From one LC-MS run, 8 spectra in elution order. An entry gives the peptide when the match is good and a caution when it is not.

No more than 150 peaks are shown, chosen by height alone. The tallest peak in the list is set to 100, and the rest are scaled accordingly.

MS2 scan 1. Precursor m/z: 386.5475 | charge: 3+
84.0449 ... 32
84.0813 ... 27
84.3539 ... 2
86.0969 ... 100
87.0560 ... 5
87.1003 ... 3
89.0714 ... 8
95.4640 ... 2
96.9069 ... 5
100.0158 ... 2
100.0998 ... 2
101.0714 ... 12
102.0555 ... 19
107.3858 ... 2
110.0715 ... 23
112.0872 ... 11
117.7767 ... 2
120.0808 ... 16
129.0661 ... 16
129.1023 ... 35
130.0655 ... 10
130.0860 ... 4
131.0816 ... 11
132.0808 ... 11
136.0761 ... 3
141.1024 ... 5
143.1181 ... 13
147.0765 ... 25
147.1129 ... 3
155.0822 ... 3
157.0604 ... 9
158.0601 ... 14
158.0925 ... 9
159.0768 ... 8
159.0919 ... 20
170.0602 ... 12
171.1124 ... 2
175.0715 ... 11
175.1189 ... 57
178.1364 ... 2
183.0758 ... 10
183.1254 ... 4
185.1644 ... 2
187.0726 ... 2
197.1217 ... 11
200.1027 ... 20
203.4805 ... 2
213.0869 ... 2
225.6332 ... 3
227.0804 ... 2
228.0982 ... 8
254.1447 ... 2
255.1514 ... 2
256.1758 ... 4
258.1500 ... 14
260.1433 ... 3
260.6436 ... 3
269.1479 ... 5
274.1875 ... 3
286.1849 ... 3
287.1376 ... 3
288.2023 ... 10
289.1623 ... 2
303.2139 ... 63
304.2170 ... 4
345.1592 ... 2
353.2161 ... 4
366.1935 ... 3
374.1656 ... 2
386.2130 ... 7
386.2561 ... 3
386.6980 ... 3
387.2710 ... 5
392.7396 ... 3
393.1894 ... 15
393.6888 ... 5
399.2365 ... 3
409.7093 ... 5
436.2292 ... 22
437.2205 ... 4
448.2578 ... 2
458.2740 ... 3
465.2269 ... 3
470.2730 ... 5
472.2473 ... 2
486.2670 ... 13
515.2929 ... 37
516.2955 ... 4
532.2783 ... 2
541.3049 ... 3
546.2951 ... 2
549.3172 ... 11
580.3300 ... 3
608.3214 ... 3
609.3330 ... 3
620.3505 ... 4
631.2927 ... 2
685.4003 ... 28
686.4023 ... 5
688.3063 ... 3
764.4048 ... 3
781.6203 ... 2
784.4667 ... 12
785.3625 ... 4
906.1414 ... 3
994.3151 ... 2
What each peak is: 84.0449 imm. Q-NH3, 84.0813 imm. K-NH3, 86.0969 imm. L/I, 87.1003 imm. L/I 13C, 101.0714 imm. Q, 112.0872 imm. R-NH3, 131.0816 int. SA-CO, 143.1181 int. GI-CO, 147.0765 a_2, 157.0604 b_2-H2O, 158.0925 y_1-NH3, 159.0768 int. SA, 171.1124 int. GI, 175.0715 b_2, 175.1189 y_1, 200.1027 int. AQ, 213.0869 int. PD, 228.0982 b_3-H2O, 258.1500 y_4++, 286.1849 y_2-NH3, 287.1376 int. SAQ, 303.2139 y_2, 304.2170 y_2 13C, 374.1656 b_4, 392.7396 y_7++, 448.2578 y_8-NH3++, 515.2929 y_4, 516.2955 y_4 13C, 685.4003 y_6, 686.4023 y_6 13C, 784.4667 y_7
Rank 1: SSAQVGIPDKR - 0.85
PTMs: none
Calculated mass: 1156.6200 Da
Mass error: +0.5 ppm
Matched intensity: 54%
Bond coverage: 6 of 10

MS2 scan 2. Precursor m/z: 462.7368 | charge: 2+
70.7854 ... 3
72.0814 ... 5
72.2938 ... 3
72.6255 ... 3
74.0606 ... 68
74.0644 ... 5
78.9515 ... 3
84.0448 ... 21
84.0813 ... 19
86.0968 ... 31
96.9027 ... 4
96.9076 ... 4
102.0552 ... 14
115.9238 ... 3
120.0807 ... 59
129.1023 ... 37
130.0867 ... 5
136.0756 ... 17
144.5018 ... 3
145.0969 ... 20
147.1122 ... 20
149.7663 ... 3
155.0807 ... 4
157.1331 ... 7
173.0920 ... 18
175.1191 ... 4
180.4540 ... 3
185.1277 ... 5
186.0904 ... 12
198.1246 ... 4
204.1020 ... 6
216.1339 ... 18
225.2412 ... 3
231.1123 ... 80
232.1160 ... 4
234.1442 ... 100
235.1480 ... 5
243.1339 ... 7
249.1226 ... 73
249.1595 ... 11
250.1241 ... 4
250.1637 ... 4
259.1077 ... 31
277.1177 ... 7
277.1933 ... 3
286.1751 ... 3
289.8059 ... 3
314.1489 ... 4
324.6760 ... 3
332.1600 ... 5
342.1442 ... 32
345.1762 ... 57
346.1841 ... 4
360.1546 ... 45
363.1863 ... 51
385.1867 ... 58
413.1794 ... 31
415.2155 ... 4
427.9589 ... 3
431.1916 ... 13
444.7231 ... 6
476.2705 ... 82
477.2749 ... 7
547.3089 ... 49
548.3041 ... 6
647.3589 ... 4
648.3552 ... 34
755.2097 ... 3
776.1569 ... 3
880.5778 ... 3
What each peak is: 74.0606 imm. T, 84.0448 imm. E-H2O, 84.0813 imm. K-NH3, 86.0968 imm. L/I, 102.0552 a_1, 120.0807 imm. F, 129.1023 y_1-H2O, 130.0867 y_1-NH3, 145.0969 int. TA-CO, 147.1122 y_1, 155.0807 int. TA-H2O, 157.1331 int. AL-CO, 173.0920 int. TA, 185.1277 int. AL, 216.1339 y_2-H2O, 234.1442 y_2, 235.1480 y_2 13C, 243.1339 int. LE, 249.1226 a_2, 250.1241 a_2 13C, 259.1077 b_2-H2O, 277.1177 b_2, 286.1751 int. TAL, 345.1762 y_3-H2O, 360.1546 b_3-H2O, 363.1863 y_3, 415.2155 int. TALE, 431.1916 b_4-H2O, 476.2705 y_4, 477.2749 y_4 13C, 547.3089 y_5, 648.3552 y_6
Rank 1: EFTALESK - 0.98
PTMs: none
Calculated mass: 923.4600 Da
Mass error: -1.0 ppm
Matched intensity: 72%
Bond coverage: 6 of 7

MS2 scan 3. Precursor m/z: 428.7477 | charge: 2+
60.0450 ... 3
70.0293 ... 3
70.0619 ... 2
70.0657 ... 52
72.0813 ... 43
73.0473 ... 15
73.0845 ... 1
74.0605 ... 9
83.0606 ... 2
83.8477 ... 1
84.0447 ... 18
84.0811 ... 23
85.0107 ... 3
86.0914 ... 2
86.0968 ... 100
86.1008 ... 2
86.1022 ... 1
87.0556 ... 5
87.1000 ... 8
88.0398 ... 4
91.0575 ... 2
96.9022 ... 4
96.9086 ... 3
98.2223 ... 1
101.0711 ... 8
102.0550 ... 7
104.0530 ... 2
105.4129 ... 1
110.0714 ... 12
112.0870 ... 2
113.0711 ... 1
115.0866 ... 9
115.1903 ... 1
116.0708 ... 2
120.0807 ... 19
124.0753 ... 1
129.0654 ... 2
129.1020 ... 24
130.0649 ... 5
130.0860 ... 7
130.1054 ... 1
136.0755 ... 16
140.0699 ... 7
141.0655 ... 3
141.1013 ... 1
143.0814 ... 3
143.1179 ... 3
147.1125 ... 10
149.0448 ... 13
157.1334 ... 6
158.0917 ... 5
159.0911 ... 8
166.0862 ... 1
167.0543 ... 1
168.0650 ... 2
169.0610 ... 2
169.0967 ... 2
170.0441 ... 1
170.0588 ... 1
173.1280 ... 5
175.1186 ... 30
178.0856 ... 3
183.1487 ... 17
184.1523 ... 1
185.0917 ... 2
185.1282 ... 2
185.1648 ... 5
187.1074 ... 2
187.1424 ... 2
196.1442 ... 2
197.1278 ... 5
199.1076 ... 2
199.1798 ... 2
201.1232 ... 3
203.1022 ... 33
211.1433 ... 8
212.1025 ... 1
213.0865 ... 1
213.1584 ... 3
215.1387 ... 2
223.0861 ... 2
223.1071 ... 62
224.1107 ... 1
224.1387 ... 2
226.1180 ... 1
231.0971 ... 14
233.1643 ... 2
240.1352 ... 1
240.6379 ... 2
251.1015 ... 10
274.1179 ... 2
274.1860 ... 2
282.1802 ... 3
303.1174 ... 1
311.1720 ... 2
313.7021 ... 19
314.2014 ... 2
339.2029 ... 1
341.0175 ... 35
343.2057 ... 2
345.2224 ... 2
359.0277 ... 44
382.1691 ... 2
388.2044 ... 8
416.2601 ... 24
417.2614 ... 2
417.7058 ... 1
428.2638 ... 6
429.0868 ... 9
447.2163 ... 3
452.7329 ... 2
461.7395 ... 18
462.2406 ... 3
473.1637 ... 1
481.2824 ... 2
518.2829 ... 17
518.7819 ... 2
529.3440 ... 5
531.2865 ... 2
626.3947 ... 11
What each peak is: 70.0657 imm. P, 74.0605 a_1, 84.0447 imm. E-H2O, 86.0968 imm. L/I, 102.0550 imm. E, 112.0870 imm. R-NH3, 158.0917 y_1-NH3, 175.1186 y_1, 203.1022 a_2, 213.0865 b_2-H2O, 231.0971 b_2, 282.1802 int. PLA, 313.7021 y_6++, 314.2014 y_6++ 13C, 339.2029 int. PLAG, 345.2224 y_3, 416.2601 y_4, 417.2614 y_4 13C, 529.3440 y_5, 626.3947 y_6
Rank 1: TEPLAGIR - 0.65

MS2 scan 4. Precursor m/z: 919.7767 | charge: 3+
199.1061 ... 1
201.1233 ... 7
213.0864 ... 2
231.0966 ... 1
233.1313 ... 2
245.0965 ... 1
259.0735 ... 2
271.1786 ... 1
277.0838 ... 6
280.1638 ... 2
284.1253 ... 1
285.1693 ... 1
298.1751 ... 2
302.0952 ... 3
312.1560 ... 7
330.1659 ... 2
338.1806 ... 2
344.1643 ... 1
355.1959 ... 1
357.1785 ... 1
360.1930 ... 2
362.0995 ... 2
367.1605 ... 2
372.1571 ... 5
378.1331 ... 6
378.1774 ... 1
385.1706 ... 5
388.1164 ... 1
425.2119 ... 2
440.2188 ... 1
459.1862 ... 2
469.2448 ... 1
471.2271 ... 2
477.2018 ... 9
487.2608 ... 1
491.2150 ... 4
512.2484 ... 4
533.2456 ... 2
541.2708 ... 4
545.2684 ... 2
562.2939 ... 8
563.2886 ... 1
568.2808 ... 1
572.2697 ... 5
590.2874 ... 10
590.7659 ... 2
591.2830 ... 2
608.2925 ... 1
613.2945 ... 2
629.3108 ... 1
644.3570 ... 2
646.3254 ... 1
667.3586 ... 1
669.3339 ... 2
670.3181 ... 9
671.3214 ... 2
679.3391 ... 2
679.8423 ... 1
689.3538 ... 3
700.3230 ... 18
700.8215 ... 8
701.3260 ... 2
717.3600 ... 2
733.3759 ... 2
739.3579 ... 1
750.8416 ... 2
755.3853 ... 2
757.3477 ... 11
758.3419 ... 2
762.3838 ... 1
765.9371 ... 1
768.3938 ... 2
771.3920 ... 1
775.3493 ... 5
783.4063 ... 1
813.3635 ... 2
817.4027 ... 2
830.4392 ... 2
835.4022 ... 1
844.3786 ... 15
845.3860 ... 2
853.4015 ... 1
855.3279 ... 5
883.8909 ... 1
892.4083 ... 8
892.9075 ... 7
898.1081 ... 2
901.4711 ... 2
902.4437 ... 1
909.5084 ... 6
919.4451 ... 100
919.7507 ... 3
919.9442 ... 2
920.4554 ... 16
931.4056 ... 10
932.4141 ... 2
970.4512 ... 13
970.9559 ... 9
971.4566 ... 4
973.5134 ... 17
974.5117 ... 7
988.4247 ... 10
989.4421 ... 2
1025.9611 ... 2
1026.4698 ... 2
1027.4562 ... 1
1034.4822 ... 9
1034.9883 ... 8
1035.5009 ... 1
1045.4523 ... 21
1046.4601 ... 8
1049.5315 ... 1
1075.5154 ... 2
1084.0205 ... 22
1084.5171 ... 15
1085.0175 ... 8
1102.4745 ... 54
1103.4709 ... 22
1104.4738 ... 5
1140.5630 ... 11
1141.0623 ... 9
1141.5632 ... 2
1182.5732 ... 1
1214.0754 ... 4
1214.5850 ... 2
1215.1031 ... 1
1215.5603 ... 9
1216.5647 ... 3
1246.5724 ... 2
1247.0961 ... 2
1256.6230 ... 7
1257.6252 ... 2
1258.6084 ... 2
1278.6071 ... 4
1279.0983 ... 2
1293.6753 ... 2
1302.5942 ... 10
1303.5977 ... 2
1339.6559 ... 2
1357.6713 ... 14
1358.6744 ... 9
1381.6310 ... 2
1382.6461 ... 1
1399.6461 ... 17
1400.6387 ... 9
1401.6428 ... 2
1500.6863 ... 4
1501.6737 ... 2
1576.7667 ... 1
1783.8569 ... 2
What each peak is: nothing assigned
Rank 1: no confident match

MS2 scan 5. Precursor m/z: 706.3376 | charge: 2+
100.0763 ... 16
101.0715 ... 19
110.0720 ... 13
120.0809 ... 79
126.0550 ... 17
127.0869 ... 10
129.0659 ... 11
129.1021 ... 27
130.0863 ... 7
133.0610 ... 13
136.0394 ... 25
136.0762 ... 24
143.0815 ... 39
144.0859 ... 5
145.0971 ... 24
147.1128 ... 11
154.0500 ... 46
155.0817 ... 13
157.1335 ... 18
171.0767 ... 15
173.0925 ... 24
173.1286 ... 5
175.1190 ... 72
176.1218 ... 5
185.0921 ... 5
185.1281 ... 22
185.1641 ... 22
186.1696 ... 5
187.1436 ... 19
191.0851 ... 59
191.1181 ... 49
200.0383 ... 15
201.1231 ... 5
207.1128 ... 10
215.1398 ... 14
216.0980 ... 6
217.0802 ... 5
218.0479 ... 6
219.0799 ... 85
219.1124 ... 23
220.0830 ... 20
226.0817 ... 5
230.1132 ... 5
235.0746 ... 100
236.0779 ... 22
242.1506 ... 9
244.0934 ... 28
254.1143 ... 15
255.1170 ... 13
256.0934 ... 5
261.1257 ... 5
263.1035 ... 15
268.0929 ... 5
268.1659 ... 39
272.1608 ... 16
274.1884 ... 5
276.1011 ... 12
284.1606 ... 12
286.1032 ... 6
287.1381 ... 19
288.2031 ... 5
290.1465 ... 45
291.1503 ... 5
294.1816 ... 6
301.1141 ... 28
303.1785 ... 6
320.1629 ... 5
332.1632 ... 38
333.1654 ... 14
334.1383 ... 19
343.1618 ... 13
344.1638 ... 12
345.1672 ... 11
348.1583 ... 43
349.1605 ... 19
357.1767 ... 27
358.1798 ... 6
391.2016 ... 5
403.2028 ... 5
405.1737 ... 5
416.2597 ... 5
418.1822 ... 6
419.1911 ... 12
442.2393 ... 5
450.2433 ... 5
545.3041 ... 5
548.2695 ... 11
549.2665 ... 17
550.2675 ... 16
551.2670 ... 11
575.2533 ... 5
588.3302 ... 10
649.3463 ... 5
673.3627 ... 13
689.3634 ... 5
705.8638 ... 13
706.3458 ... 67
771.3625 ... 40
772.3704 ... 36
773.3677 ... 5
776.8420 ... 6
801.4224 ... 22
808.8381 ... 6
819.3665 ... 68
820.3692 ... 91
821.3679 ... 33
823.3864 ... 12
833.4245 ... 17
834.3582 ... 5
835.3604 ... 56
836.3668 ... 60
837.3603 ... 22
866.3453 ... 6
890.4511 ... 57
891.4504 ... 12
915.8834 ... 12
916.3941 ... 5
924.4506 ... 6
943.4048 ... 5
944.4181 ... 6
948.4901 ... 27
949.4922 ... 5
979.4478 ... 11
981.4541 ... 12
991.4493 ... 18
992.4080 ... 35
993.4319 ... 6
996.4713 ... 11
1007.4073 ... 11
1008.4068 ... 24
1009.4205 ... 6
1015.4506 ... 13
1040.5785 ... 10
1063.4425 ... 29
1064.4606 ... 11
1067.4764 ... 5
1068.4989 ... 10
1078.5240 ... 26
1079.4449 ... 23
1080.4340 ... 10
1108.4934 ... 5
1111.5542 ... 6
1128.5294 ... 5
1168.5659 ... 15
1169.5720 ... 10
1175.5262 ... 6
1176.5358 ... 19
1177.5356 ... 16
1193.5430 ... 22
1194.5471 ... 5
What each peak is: nothing assigned
Rank 1: no confident match

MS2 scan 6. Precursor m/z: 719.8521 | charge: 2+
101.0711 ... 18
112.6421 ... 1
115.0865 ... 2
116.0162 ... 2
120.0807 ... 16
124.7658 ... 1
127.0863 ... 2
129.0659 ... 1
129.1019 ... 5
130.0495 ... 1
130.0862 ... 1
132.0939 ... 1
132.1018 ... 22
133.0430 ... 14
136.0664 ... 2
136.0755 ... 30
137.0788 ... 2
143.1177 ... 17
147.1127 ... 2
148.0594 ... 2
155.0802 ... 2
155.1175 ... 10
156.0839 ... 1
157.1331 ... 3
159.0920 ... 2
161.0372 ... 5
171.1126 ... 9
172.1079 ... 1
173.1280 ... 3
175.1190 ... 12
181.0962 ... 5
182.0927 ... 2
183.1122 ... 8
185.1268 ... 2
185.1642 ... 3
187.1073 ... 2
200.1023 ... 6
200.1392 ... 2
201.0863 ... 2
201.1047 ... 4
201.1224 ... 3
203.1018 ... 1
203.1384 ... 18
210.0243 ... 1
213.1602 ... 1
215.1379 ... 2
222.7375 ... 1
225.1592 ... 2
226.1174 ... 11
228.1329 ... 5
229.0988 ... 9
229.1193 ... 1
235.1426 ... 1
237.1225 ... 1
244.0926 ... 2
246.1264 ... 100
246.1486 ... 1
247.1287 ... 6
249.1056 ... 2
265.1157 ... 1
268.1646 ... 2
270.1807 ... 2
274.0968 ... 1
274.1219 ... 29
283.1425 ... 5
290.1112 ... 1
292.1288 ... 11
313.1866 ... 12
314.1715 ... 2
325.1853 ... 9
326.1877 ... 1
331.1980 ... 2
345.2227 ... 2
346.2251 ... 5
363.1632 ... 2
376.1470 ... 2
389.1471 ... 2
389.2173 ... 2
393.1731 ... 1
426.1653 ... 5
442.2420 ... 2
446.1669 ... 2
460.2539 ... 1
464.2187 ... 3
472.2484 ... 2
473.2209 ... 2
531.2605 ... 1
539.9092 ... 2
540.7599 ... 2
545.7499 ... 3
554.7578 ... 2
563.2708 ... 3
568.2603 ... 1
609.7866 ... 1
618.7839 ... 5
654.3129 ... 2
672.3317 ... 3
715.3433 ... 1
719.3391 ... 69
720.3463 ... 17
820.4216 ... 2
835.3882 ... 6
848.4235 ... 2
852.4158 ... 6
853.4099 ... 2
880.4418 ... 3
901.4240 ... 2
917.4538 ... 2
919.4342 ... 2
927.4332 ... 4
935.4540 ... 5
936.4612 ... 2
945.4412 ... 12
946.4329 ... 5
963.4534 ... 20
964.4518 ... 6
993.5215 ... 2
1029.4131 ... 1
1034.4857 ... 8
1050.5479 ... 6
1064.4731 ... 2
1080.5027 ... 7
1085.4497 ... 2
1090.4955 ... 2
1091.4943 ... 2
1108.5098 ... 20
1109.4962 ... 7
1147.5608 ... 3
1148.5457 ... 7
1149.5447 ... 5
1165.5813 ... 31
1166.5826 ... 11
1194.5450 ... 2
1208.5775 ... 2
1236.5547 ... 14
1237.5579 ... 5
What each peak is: nothing assigned
Rank 1: no peptide assigned

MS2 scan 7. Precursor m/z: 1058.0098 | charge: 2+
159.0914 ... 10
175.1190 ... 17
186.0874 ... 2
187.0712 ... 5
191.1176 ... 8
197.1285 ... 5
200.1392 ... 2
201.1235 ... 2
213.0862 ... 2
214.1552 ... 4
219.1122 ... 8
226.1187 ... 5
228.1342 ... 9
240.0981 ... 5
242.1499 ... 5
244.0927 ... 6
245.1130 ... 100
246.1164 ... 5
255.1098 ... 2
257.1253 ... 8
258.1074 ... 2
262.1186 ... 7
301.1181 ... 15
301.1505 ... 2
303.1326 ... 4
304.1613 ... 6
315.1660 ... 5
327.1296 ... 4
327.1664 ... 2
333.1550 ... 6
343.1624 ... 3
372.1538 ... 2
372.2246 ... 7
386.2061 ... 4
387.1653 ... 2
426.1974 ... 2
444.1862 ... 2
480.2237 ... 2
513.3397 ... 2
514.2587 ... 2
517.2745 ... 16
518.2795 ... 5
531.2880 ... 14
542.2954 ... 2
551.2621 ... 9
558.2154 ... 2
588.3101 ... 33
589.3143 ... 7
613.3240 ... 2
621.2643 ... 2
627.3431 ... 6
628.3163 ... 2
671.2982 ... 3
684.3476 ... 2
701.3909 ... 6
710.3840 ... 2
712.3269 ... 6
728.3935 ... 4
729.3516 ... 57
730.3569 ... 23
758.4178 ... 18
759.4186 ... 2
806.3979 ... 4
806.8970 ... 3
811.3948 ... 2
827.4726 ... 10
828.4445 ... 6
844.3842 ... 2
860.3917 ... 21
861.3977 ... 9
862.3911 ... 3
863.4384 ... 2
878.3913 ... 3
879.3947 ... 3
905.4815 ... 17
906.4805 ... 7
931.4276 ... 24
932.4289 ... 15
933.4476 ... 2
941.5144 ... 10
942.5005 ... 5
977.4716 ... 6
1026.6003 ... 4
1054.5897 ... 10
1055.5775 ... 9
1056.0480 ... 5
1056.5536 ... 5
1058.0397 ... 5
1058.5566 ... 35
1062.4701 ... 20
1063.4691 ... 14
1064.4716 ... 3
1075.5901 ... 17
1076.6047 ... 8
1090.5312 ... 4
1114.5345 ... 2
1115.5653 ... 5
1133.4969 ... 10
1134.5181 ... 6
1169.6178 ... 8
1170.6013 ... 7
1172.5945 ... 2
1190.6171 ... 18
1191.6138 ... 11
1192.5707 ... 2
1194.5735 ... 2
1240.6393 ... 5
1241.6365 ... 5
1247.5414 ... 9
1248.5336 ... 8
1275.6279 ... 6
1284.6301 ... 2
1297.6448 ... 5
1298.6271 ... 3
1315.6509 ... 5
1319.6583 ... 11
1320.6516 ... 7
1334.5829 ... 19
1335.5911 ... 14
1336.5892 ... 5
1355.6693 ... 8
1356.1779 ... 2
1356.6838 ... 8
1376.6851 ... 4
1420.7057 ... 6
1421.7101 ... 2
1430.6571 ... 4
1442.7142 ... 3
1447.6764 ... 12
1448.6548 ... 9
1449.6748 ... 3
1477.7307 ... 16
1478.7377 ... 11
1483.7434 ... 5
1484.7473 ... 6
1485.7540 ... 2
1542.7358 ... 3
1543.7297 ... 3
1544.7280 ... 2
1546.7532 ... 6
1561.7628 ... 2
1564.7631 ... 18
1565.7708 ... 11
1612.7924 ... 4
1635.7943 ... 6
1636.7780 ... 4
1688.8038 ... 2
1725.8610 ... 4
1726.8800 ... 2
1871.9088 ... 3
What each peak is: nothing assigned
Rank 1: none found

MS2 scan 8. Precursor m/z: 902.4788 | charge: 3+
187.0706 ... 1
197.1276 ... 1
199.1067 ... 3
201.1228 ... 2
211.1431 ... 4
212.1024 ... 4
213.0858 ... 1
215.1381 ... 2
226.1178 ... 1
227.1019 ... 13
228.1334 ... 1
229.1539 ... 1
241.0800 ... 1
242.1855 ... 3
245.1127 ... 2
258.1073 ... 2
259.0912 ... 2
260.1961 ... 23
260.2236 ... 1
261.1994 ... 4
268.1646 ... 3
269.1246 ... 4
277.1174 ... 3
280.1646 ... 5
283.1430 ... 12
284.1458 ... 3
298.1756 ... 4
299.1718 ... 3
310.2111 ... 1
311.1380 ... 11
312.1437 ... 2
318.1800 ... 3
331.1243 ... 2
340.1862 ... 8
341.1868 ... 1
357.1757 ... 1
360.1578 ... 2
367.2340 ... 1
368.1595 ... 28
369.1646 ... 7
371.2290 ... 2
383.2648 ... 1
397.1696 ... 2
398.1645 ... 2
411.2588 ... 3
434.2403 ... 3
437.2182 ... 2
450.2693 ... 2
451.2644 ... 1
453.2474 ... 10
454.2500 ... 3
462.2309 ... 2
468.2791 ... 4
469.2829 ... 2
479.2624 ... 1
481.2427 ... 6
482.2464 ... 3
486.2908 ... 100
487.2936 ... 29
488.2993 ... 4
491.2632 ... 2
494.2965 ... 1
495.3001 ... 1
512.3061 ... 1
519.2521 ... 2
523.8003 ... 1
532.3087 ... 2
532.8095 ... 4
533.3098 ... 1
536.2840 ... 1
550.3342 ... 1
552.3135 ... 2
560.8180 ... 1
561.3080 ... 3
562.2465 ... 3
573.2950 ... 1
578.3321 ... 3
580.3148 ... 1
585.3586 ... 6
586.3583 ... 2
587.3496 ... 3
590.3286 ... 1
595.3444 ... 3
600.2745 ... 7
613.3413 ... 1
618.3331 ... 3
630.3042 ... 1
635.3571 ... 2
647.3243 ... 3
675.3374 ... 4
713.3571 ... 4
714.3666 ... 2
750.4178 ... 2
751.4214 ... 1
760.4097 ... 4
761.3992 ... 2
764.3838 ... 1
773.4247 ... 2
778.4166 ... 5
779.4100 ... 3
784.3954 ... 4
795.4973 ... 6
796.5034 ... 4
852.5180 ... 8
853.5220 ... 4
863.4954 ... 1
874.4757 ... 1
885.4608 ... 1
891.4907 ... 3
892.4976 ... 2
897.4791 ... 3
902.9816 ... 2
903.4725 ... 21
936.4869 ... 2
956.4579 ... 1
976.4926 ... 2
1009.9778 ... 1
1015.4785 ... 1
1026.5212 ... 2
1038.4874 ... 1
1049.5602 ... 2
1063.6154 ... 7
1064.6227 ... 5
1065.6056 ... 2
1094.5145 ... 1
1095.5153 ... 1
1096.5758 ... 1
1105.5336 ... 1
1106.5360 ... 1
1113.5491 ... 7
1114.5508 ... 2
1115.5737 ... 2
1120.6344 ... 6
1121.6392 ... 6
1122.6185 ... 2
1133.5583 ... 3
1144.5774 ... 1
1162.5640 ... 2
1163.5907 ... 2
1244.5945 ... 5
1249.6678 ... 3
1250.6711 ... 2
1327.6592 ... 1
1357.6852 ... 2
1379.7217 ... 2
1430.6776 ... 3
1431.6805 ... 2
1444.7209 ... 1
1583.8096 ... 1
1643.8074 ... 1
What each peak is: nothing assigned
Rank 1: no confident match

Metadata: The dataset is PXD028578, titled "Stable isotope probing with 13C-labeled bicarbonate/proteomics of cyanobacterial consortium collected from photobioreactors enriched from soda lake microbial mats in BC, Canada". The biological source of the sample is Phormidium sp. OSCR. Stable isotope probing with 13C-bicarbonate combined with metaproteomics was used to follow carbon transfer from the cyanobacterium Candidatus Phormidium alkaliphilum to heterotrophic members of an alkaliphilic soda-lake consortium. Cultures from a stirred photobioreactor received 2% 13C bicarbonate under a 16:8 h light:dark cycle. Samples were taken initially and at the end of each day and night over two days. Sample details: material: cell pellet; treatment: 13C-bicarbonate (2% 13C); setting: stirred photobioreactor, 16:8 h light:dark. Digestion protease: trypsin. Recorded with HCD fragmentation (instrument: Q Exactive).